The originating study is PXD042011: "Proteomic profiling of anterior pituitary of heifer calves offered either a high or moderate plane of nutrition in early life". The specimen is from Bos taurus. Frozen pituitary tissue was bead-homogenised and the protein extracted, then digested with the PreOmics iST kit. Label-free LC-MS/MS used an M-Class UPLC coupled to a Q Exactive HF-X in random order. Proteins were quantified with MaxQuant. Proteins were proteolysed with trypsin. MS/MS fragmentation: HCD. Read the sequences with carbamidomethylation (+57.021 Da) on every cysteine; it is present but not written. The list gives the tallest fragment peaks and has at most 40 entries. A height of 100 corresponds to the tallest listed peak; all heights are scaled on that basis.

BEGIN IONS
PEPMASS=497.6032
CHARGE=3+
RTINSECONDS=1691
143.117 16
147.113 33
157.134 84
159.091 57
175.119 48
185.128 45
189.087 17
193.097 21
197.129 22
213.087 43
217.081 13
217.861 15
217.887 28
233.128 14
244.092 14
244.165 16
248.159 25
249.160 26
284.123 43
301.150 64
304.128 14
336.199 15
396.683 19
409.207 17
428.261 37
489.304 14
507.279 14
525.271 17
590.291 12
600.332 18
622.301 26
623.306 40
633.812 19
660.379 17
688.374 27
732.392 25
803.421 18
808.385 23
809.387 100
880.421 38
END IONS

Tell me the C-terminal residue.
K (lysine).

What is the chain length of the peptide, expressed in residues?
13 amino acid residues.

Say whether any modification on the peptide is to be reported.
No modification to report.

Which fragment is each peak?
147.113 → y1
248.159 → y2
428.261 → b4
489.304 → y4
600.332 → y5-NH3
660.379 → a6
688.374 → b6
732.392 → y6
803.421 → y7

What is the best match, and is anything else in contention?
{"GRLTPYADQLQTK": 0.99}

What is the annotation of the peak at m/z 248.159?
That peak, m/z 248.159, is y2: the last 2 residues (TK), charge 1+.

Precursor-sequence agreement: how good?
Compared with the calculated m/z (497.6036), the error amounts to -0.8 ppm.

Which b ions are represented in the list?
b4 and b6.

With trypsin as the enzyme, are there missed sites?
No cut occurred after R2, so the count is 1.